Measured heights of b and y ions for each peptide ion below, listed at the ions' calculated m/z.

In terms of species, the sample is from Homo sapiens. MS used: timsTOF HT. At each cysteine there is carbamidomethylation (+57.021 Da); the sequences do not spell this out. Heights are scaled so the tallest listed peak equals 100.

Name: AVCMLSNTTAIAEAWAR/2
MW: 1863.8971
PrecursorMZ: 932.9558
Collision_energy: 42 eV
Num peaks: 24
246.16 20 y2
331.14 73 b3
432.24 91 y3
462.18 100 b4
503.27 54 y4
575.27 51 b5
632.32 73 y5
662.30 27 b6
703.35 93 y6
776.34 17 b7
816.44 77 y7
877.39 41 b8
887.47 62 y8
978.44 37 b9
988.52 49 y9
1049.48 24 b10
1089.57 39 y10
1162.56 44 b11
1203.61 18 y11
1233.60 31 b12
1290.64 22 y12
1362.64 48 b13
1403.73 23 y13
1534.77 67 y14

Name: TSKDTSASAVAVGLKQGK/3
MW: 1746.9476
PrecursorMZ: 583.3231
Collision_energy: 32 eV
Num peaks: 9
332.19 20 y3
564.84 100 y12²⁺
608.36 38 y13²⁺
620.29 42 b6
630.39 72 y6
778.36 24 b8
800.50 28 y8
849.39 31 b9
1057.64 19 y11

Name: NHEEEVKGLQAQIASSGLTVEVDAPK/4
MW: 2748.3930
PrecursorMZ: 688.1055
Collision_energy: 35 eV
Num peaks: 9
430.23 31 y4
529.30 62 y5
618.30 43 b11²⁺
658.34 69 y6
682.33 100 b12²⁺
738.31 68 b6
757.41 57 y7
858.46 56 y8
1164.56 31 b10

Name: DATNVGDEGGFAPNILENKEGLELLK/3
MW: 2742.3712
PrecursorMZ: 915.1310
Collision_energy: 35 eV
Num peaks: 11
501.23 75 b5
802.32 60 b8
805.46 68 y14²⁺
840.98 84 y15²⁺
914.51 61 y16²⁺
971.54 56 y18²⁺
1036.06 100 y19²⁺
1093.57 64 y20²⁺
1122.08 39 y21²⁺
1134.47 45 b12
1279.16 30 y24²⁺

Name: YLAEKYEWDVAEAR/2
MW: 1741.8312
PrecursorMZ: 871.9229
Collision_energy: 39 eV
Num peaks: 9
277.15 66 b2
545.30 30 y5
605.33 42 b5
660.33 18 y6
846.41 35 y7
897.44 100 b7
975.45 37 y8
1266.61 24 y10
1395.65 24 y11

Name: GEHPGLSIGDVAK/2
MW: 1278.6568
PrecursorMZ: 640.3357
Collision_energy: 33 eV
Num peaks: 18
218.15 34 y2
317.22 84 y3
324.13 94 b3
421.18 65 b4
432.25 62 y4
478.20 68 b5
489.27 31 y5
591.29 51 b6
678.32 32 b7
689.38 48 y7
791.40 57 b8
802.47 87 y8
848.43 41 b9
859.49 27 y9
956.54 55 y10
963.45 100 b10
1062.52 54 b11
1133.56 36 b12

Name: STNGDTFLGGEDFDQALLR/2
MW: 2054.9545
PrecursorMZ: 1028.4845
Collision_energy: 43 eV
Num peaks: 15
401.29 93 y3
475.18 93 b5
576.23 39 b6
600.38 100 y5
723.29 30 b7
836.38 43 b8
862.48 67 y7
893.40 64 b9
977.51 61 y8
1079.46 84 b11
1106.55 36 y9
1163.57 92 y10
1194.49 35 b12
1220.59 95 y11
1333.67 75 y12

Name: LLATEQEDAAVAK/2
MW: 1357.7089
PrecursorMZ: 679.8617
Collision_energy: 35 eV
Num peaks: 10
227.18 45 b2
298.21 97 b3
459.29 69 y5
574.32 28 y6
703.36 100 y7
831.42 65 y8
900.43 52 b8
960.46 49 y9
1061.51 36 y10
1132.55 30 y11